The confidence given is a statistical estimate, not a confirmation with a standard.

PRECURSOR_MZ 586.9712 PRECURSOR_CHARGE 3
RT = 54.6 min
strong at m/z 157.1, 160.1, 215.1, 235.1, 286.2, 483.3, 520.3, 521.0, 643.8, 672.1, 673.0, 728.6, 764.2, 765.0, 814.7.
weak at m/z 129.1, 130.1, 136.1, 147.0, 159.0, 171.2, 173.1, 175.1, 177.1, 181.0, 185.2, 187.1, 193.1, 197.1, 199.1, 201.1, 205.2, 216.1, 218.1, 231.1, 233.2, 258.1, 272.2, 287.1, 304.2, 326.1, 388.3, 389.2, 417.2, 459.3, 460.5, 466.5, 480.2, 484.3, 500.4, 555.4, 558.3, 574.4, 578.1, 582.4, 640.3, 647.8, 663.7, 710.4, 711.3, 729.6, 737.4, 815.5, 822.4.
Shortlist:
#1 MTAIGMDTVLSRPPNR | very strong
Molecular formula: C73H127N23O23S2
Precursor error: +0.1 ppm
Matched intensity: 43%
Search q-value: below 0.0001
Observed mass: 1757.892 Da
Stretches of unproven order: G5-M6, T8-R12, P13-N15
Explained peaks:
mz,ion
157.1,y1-H2O
175.1,y1
205.2,a2
215.1,b2-H2O
233.2,b2
272.2,y2-NH3
286.2,b3-H2O
304.2,b3
389.2,a4
417.2,b4
483.3,y4
520.3,y9^2+
578.1,y10^2+
672.1,y12^2+
728.6,y13^2+
764.2,y14^2+
814.7,y15^2+

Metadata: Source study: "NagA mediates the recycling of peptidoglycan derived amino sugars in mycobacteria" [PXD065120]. The sample under study is from Mycolicibacterium smegmatis. The sample: material: whole cells; medium: Middlebrook 7H9; time: mid-exponential phase (OD600 0.8); genotype: wild type. Protein cleavage by trypsin. The instrument in this experiment was Orbitrap Fusion. Fragment m/z values are accurate only to about 0.5.